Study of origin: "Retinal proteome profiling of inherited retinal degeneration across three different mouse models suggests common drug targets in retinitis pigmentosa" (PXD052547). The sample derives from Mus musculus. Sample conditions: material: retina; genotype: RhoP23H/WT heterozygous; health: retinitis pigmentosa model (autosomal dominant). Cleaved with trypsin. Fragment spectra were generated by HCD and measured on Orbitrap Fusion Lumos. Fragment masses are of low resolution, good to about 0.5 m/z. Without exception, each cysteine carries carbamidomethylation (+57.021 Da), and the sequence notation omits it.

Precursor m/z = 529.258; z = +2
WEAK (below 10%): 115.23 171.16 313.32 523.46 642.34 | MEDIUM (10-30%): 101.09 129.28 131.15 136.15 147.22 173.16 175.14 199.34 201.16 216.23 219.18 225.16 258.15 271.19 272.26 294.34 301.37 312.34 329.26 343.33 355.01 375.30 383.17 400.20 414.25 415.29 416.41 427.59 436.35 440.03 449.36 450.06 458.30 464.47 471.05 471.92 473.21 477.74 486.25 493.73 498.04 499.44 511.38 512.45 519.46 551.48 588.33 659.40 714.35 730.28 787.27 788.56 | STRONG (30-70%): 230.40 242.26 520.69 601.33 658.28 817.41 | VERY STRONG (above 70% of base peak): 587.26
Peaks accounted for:
mz,ion
175.14,y1 +R
272.26,y2 +P
587.26,y5 +PSM
294.34,y5(2+)
658.28,y6 +A
787.27,y7 +E
271.19,b3 +AAQ
400.20,b4 +E
473.21,y4-NH3
383.17,b4-NH3
115.23,a2
588.33,y5 M+1
659.40,y6 M+1
Putative peptide: AAQEAPSMPR
Confidence in the match: 0.90
Chemical formula: C43H72N14O15S | Bond coverage: 5 of 9 | Stretches of unproven order: A1-Q3, P6-M8